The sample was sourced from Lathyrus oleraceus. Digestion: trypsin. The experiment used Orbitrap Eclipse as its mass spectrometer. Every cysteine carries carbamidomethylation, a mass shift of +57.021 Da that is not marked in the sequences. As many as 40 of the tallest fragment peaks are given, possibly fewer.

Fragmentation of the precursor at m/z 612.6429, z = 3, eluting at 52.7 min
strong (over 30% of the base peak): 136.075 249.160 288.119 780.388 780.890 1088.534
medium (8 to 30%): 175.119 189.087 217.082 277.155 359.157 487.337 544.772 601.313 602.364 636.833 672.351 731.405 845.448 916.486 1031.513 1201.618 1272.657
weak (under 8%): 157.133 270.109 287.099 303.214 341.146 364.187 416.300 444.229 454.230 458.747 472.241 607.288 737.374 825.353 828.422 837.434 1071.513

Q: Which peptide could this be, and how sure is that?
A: YLSEAALGDANEDAIKR - near certain, 99%

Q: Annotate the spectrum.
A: imm. Y = 136.08, y1 = 175.12, SE-CO internal = 189.09, SE internal = 217.08, a2 = 249.16, SEA-H2O internal = 270.11, b2 = 277.16, SEA internal = 288.12, y2 = 303.21, SEAA internal = 359.16, b3 = 364.19, y3 = 416.30, y8²⁺ = 458.75, y4 = 487.34, y10²⁺ = 544.77, y11²⁺ = 601.31, y5 = 602.36, y12²⁺ = 636.83, y13²⁺ = 672.35, y6 = 731.41, y15²⁺ = 780.39, y15²⁺ M+1 = 780.89, y7-NH3 = 828.42, y7 = 845.45, y8 = 916.49, y9 = 1031.51, y10-NH3 = 1071.51, y10 = 1088.53, y11 = 1201.62, y12 = 1272.66

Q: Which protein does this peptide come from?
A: Ribulose bisphosphate carboxylase/oxygenase activase, chloroplastic (KIW84_053606, A0A9D5AH20, Pisum sativum), residues 508 to 524; number of other genes with the same peptide: 2.

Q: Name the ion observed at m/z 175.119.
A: mz=175.119; ion=y1; description=the last residue (R), charge 1+

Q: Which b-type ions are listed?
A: b2 and b3.

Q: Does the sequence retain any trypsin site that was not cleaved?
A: 1, after K16.